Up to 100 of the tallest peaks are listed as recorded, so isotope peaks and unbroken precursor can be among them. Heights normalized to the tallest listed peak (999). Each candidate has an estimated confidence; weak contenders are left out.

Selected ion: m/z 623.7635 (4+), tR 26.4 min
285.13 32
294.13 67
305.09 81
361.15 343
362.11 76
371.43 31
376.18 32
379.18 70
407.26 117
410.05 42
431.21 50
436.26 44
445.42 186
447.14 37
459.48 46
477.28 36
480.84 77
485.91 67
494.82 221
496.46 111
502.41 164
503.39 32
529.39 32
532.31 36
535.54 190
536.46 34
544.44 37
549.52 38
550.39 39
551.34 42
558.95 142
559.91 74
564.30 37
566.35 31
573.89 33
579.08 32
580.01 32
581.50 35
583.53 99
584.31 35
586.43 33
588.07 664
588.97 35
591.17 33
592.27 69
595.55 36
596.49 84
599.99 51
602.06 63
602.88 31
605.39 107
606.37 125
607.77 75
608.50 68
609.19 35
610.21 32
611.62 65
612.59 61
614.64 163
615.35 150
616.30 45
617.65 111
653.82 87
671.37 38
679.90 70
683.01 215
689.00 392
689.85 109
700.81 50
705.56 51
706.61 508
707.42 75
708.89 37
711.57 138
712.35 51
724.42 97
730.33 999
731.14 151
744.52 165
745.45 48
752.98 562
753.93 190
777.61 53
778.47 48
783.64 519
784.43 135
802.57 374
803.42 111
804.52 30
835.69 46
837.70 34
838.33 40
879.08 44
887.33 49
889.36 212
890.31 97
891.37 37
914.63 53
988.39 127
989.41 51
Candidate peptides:
1. SGC(cam)AASHFAVQEC(cam)M(ox)AQHQDWR (99%)
PTMs: carbamidomethylation on C3, carbamidomethylation on C13 and oxidation on M14
Chemical formula: C102H150N34O34S3
Calculated mass: 2491.0216 Da
Backbone bonds with an ion: 10 of 20
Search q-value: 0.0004
Neutral mass: 2491.025 Da
Identified fragments: y2 (361.15); y10++ (689.00); y11++ (752.98); y11+++ (502.41); y15+++ (653.82); y17+++ (706.61); y18+++ (730.33); y19+++ (783.64); b3 (305.09); b4 (376.18); b5 (447.14); b7 (671.37); b9 (889.36); b9++ (445.42); b10 (988.39); b10++ (494.82); b19+++ (711.57); b11++ or y13+++ (558.95); y12++ or y20+++ (802.57); y2 iso1 (362.11); b9 iso1 (890.31); b10 iso1 (989.41)

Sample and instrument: Experimental condition: run type: standard; material: synthetic tryptic peptide pool. Recorded with CID fragmentation (instrument: Orbitrap Fusion ETD). MS2 resolution: low (0.5 m/z tolerance). Origin: chemical peptide synthesis.